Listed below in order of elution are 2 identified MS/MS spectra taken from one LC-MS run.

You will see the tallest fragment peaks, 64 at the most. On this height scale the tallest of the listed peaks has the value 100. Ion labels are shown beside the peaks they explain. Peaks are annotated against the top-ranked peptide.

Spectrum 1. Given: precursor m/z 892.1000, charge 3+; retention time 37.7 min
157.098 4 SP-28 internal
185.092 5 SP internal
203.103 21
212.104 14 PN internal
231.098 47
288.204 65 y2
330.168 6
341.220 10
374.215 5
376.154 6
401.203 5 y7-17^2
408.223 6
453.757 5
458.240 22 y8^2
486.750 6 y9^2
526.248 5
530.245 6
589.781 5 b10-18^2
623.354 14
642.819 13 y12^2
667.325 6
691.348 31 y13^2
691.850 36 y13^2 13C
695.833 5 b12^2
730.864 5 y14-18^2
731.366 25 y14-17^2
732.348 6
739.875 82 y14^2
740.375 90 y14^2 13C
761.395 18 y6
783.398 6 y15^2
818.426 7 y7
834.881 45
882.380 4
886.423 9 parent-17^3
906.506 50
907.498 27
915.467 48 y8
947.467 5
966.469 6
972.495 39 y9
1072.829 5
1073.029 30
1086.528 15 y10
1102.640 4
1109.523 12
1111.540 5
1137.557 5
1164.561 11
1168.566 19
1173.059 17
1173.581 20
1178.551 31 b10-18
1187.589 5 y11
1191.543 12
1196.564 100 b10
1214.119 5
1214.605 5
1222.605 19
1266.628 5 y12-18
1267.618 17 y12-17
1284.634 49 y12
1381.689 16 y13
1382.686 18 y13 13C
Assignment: [+43.0058]-GDARALRYYSPPPTNGPGPNFDLR (prob. 90%)
Calculated monoisotopic mass: 2673.3048 Da
Source protein: Decapping and exoribonuclease protein (DXO, O77932)
Species: Homo sapiens

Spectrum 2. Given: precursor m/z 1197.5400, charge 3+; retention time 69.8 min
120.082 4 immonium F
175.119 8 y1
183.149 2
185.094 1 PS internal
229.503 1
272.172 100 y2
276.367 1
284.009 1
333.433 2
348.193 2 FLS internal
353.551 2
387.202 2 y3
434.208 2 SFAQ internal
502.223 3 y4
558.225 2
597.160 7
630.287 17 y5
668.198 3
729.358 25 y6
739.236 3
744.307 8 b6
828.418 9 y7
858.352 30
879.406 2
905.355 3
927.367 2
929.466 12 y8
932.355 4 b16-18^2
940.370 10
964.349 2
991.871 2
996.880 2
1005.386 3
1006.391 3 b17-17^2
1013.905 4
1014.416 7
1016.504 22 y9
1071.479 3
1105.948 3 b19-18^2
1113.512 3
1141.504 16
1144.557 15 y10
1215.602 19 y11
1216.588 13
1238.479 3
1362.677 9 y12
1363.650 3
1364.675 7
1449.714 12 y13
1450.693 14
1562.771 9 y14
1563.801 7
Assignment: DRDGWNPSVC[+57.0215]MNFC[+57.0215]AAFLSFAQSTVVQDDPR (prob. 99%)
Calculated monoisotopic mass: 3589.5813 Da
Source protein: Decapping and exoribonuclease protein (DXO, O77932)
Species: Homo sapiens

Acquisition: Sample source (organism): Homo sapiens. Note that fragmentation was by HCD.